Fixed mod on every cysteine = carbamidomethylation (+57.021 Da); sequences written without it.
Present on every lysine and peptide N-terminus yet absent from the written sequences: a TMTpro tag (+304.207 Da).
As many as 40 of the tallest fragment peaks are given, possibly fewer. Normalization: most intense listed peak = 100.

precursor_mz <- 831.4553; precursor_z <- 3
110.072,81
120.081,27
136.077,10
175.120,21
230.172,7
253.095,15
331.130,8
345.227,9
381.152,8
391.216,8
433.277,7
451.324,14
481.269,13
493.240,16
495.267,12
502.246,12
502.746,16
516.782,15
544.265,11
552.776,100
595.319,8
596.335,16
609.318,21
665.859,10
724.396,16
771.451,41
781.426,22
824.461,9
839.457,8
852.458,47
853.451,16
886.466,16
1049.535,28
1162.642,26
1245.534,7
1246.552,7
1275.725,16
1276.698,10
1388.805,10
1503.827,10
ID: AGYQGAHDLLLYDNAQIGIR (probable)
Elemental formula: C105[13C]7H175N29[15N]2O33; Cleavages seen: 14 of 19; Organism: Mus musculus; Precursor neutral mass: 2491.344 Da
Matched peaks: imm H at 110.072, imm Y at 136.077, y1 at 175.120, int(HD) at 253.095, y3 at 345.227, int(GAHD) at 381.152, b2 at 433.277, b7++ at 495.267, b8-NH3++ at 544.265, b8++ at 552.776, b3 at 596.335, b9++ at 609.318, b10++ at 665.859, b4 at 724.396, y7 at 771.451, b5 at 781.426, a6 at 824.461, b6 at 852.458, y8 at 886.466, y9 at 1049.535, y10 at 1162.642, y11 at 1275.725, y12 at 1388.805, y13 at 1503.827

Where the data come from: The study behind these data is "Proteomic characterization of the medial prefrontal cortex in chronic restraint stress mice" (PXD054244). Derived from Mus musculus. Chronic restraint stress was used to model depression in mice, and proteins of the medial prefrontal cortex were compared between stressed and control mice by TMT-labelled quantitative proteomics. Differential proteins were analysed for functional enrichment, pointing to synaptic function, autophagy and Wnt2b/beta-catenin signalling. Conditions of this sample: material: medial prefrontal cortex. The protein sample was treated with trypsin for digestion. The mass spectrometer was Orbitrap Fusion Lumos.